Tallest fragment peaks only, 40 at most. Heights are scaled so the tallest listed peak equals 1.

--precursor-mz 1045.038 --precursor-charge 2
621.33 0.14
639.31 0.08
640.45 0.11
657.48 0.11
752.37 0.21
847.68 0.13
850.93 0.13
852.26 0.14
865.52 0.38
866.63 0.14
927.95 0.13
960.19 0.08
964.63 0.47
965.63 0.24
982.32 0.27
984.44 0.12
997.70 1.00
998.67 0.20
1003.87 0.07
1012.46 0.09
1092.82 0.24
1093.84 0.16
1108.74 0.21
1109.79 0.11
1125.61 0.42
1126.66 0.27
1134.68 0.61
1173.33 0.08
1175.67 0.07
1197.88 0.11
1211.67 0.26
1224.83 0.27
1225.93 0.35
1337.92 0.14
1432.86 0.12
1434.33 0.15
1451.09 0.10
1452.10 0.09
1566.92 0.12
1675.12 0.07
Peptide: SGELHDLLVQPNEQISPGR
How sure: 90%
Close rivals: none in contention
PTMs: none
Molecular formula: C89H145N27O31
Monoisotopic mass: 2088.0600 Da
Bonds covered: 7 of 18
Protein match: PRC-barrel domain-containing protein (FQA18_03100, A0A558GE89)
Location: 34-52
Taxon: Haloferax volcanii
Observed mass: 2088.061 Da
Order taken from the database: S1-L4, H5-D6, P11-E13, Q14-R19
Explained peaks: 997.70 y9; 964.63 b9; 1125.61 y10; 865.52 b8; 1126.66 y10 isotope; 1224.83 y11; 1092.82 b10; 965.63 b9 isotope; 752.37 b7; 1108.74 y10-17; 998.67 y9 isotope; 1093.84 b10 isotope; 852.26 y15^2+; 1337.92 y12; 866.63 b8 isotope; 621.33 b6-18; 847.68 b8-18; 1432.86 b13; 1109.79 y10-17 isotope; 657.48 y6; 640.45 y6-17; 1451.09 y13; 1452.10 y13 isotope; 639.31 b6

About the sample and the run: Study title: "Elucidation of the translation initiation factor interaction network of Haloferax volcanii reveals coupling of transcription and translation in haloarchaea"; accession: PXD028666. The sample derives from Haloferax volcanii. Conditions of this sample: material: cytoplasmic extract, nickel affinity eluate; extract: His6-tag co-affinity isolation, tryptic digest. The proteins were cleaved with trypsin. Instrument: LTQ Orbitrap Velos, CID. Fragment tolerance: 0.5 m/z.